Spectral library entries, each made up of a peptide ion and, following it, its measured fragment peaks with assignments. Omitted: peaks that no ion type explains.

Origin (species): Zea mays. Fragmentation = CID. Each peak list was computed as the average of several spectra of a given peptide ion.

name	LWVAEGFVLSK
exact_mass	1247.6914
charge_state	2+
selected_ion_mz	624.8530
mass | relative abundance | Ion
:--- | :--- | :---
234.142 | 12 | y2
272.172 | 16 | a2
300.166 | 31 | b2
347.225 | 13 | y3
446.291 | 13 | y4
571.314 | 20 | a5
599.307 | 8 | b5
650.374 | 33 | y6
779.421 | 16 | y7
803.398 | 7 | b7
850.453 | 88 | y8
949.522 | 100 | y9
1015.550 | 14 | b9
1135.611 | 11 | y10
//
Assignment confidence: 99%